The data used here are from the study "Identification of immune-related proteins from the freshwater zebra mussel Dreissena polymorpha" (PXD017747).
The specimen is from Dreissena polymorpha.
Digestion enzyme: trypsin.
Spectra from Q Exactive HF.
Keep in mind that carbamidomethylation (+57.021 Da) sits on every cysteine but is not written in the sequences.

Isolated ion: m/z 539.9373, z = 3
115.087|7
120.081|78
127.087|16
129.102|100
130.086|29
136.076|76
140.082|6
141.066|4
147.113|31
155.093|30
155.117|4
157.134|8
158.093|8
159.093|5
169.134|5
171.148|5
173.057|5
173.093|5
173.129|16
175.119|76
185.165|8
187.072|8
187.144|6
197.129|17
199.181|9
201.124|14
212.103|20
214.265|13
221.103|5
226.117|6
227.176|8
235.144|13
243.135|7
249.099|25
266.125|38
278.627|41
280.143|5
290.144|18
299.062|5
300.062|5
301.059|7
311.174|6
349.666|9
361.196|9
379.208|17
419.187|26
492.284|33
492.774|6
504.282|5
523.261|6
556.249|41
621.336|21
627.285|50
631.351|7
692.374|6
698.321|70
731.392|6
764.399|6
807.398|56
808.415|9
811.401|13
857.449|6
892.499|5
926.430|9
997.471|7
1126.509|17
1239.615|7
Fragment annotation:
m/z 175.119: y_1 +R
m/z 290.144: y_2 +D
m/z 419.187: y_3 +E
m/z 556.249: y_4 +H
m/z 278.627: y_4++
m/z 627.285: y_5 +A
m/z 698.321: y_6 +A
m/z 349.666: y_6++
m/z 811.401: y_7 +I
m/z 926.430: y_8 +D
m/z 997.471: y_9 +A
m/z 1126.509: y_10 +E
m/z 266.125: b_2 +HQ
m/z 379.208: b_3 +L
m/z 621.336: b_5 +LE
m/z 311.174: b_5++
m/z 692.374: b_6 +A
m/z 807.398: b_7 +D
m/z 158.093: y_1-NH3
m/z 249.099: b_2-NH3
m/z 361.196: b_3-H2O
m/z 523.261: b_10-NH3++
m/z 187.072: internal AD
m/z 199.181: internal LL-CO
m/z 227.176: internal LL
m/z 243.135: internal LE
m/z 280.143: internal AAH
Top candidate: HQLLEADIAAHEDR
Probability: 99%
PTMs: none
Error: -0.4 ppm
Matched intensity: 49%
Cleavages seen: 12 of 13
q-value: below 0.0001
Neutral mass: 1616.790 Da